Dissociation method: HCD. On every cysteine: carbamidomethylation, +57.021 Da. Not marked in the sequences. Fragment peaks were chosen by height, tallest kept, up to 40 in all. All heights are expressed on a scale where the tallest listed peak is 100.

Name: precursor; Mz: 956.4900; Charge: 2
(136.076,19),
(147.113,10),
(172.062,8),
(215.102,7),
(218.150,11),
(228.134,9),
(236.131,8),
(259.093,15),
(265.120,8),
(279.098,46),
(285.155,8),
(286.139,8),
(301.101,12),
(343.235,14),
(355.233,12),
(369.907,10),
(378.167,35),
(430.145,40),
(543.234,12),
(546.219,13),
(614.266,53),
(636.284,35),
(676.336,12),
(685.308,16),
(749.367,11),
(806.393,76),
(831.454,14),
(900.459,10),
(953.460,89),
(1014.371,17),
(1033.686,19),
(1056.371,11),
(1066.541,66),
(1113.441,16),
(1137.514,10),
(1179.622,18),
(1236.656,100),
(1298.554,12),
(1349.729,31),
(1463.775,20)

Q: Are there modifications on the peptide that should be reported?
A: No modification to report.

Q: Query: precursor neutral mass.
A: It is 1910.965 Da, since (m/z − 1.00728) × 2 gives that value.

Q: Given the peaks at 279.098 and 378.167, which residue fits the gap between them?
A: The separation is 99.069, consistent with valine (V) at residue mass 99.068.

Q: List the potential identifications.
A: YDVANLGLLFGLSESDAK 99%

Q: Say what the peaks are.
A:
mz,ion
1236.656,y12
953.460,y9
806.393,y8
1066.541,y10
279.098,b2
636.284,y6
378.167,b3
1349.729,y13
1463.775,y14
136.076,imm(Y)
1179.622,y11
546.219,b5-NH3
676.336,b6
749.367,y7
218.150,y2
147.113,y1
228.134,int(NL)
286.139,int(DVA)
285.155,int(VAN)
215.102,int(DV)